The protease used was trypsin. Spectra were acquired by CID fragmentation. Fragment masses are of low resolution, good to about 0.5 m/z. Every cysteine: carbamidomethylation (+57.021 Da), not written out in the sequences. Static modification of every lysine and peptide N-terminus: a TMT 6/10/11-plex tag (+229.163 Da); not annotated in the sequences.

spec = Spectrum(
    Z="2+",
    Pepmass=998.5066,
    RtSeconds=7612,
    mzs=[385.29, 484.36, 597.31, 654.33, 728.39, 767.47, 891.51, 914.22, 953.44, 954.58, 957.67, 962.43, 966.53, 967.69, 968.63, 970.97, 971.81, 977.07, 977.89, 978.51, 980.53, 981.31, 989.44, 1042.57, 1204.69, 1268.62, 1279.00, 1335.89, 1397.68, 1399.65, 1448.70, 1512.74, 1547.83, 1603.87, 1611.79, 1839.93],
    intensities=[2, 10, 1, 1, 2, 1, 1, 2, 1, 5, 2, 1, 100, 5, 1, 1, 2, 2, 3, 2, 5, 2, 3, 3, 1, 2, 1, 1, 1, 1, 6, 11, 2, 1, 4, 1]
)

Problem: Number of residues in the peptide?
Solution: It has 15 residues.

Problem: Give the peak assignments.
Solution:
mz,ion
385.29,y3
484.36,y4
728.39,y6
954.58,y8
597.31,b3
654.33,b4
767.47,b5
1042.57,b7
1268.62,b9
1397.68,b10
1512.74,b11
1611.79,b12
989.44,parent-H2O^2

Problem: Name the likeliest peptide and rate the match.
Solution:
  YGFGLM[Oxidation]QPEEDVPIR, almost certain

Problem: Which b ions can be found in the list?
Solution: b3, b4, b5, b7, b9, b10, b11 and b12.

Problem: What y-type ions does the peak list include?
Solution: y3, y4, y6 and y8.